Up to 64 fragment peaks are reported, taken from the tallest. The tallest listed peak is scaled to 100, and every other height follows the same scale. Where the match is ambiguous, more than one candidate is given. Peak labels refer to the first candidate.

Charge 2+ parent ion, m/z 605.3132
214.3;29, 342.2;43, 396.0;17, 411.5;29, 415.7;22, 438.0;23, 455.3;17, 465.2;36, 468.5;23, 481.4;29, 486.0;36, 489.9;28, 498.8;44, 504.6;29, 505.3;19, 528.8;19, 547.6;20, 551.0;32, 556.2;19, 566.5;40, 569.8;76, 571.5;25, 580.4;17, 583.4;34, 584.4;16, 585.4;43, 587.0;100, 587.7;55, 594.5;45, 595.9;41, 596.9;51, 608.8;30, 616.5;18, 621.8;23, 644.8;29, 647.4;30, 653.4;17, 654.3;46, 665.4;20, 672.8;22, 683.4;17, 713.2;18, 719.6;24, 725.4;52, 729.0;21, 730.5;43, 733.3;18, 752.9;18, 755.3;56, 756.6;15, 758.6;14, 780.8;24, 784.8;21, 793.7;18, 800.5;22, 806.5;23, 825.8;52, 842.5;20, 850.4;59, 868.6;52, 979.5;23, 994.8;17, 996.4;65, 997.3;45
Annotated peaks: 342.2 b3+ | 455.3 b4+ | 498.8 y9++ | 556.2 b5+ | 653.4 b6-H2O+ | 654.3 y6+ | 755.3 y7+ | 868.6 y8+ | 996.4 y9+ | 997.3 y9+ iso1
First choice: NVQLTDAGTYK
Confidence: firm
Not ruled out: n/a
Modified residues: none
Formula: C52H84N14O19
Calculated mass: 1208.6037 Da
Error: +6.7 ppm
Cleavages seen: 4 of 10
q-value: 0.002
From protein: V-set domain-containing T-cell activation inhibitor 1 (VTCN1, Q7Z7D3)
Protein positions: 119-129
Species: Homo sapiens
Observed mass: 1208.612 Da
Residues whose order the peaks leave open: N1-V2, D6-K11

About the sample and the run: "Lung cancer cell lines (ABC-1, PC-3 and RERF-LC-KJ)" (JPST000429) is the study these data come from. Taxon: Homo sapiens. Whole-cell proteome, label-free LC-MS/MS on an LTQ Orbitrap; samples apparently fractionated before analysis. Sample conditions: strain: ABC-1; material: cells; health: lung adenocarcinoma. The enzyme used for digestion was trypsin. Fragment spectra were generated by CID and measured on LTQ Orbitrap. Fragment masses are of low resolution, good to about 0.5 m/z.